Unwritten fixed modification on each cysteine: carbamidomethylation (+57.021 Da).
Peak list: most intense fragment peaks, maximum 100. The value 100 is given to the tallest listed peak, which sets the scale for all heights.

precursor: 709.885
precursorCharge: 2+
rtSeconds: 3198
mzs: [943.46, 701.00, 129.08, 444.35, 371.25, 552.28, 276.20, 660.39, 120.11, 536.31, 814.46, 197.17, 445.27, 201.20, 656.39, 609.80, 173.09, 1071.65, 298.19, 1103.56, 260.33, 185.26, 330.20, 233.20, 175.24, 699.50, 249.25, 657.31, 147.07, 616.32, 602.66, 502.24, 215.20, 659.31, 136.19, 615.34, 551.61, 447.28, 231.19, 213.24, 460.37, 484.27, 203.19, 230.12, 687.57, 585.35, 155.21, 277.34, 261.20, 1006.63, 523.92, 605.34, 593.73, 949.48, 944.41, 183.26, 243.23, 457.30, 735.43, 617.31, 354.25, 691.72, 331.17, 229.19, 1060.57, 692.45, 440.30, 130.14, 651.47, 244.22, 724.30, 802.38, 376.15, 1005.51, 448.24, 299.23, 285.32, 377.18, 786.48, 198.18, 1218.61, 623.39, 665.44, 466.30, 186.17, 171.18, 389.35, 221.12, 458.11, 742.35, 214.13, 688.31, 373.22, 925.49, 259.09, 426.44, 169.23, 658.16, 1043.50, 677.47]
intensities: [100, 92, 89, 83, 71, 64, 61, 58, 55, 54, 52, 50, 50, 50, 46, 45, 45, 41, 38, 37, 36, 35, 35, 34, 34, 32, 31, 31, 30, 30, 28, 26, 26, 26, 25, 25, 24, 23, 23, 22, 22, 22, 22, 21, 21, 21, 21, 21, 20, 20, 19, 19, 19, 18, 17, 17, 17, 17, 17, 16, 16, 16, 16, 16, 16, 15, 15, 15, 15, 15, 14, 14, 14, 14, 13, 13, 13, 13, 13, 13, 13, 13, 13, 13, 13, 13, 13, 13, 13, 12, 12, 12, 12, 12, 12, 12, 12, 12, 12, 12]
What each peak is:
175.24	y1 +R
371.25	y3 +PV
484.27	y4 +L
585.35	y5 +T
699.50	y6 +N
814.46	y7 +D
943.46	y8 +E
1071.65	y9 +K
536.31	y9^2+
1218.61	y10 +F
609.80	y10^2+
660.39	y11^2+ +T
201.20	b2 +VT
605.34	b5 +FKE
354.25	y3-NH3
466.30	y4-H2O
925.49	y8-H2O
330.20	b3-H2O
173.09	a2
701.00	precursor-H2O^2+
120.11	Imm-F
944.41	y8 13C
Assignment: VTFKEDNTLPVR
Conf.: secure, 99%
Modified residues: none; Matched intensity: 33%; Observed mass: 1417.755 Da; Stretches of unproven order: P10-V11

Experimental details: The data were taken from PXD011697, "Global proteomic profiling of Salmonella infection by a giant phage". Conditions of this sample: organism: Salmonella enterica serovar Typhimurium; material: cells; medium: M9CA medium with glucose. Protease for the digest: trypsin. Spectra from Orbitrap Fusion Lumos. Low-resolution MS/MS; allow 0.5 m/z on fragment masses.